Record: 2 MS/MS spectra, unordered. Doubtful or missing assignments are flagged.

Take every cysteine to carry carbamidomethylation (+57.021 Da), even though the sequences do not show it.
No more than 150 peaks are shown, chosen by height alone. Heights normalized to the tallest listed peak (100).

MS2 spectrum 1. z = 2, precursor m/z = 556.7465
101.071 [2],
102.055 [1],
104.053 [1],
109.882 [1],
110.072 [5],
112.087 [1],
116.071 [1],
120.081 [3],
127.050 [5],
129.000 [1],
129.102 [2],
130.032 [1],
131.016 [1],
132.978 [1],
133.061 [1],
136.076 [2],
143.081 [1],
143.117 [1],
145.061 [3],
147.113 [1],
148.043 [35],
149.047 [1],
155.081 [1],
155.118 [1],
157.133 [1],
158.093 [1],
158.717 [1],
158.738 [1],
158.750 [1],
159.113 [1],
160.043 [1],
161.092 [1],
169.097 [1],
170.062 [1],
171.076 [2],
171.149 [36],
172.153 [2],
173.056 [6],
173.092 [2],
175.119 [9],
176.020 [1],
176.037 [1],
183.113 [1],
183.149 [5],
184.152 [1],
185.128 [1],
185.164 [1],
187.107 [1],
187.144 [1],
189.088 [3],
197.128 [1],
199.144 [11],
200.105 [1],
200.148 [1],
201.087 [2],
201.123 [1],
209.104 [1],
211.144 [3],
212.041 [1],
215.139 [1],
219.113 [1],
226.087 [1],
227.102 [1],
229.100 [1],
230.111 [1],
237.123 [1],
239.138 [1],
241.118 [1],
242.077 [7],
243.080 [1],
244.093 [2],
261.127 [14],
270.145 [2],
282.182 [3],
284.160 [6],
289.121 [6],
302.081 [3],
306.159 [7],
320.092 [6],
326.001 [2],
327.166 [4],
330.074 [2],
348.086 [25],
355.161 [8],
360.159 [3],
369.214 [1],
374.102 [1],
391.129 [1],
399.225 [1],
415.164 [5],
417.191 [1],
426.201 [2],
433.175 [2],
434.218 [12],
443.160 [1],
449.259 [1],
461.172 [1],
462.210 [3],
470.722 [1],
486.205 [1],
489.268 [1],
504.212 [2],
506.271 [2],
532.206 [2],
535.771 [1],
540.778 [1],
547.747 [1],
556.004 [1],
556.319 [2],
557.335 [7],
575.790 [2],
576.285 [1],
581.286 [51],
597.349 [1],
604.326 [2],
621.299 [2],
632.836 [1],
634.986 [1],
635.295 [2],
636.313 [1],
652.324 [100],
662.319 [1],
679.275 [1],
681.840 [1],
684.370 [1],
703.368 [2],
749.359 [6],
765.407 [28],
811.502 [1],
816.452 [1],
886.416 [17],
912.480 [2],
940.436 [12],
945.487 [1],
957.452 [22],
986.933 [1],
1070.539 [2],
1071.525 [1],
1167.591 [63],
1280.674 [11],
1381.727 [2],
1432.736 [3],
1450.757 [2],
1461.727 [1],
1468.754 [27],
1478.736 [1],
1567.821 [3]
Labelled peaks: no assignments
Proposed sequence: none found

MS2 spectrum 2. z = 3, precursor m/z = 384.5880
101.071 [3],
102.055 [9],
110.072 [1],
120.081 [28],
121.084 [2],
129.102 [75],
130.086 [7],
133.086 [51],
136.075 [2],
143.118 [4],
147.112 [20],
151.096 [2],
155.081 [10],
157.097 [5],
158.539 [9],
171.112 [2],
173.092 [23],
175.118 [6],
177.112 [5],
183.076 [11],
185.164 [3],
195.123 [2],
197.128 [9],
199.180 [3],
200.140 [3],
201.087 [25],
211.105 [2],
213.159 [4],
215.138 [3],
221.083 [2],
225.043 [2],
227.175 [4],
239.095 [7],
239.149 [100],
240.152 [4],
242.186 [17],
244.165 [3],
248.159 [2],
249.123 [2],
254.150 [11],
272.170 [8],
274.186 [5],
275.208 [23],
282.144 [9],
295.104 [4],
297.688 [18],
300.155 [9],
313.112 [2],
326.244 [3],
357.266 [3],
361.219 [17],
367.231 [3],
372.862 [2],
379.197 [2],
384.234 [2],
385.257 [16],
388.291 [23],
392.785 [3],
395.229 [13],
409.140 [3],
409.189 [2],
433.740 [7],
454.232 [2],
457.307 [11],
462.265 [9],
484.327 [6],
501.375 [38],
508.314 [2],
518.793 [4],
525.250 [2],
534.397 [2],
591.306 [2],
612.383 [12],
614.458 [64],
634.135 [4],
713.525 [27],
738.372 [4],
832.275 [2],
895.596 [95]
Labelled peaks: no assignments
Proposed sequence: unidentified

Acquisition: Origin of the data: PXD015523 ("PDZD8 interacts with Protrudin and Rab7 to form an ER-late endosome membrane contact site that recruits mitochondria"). The sample under study is from Homo sapiens. Proteins were cut into peptides with trypsin. Measurements were performed with Q Exactive Plus as the instrument. Charge deconvolution was applied to those fragments whose charge was readable.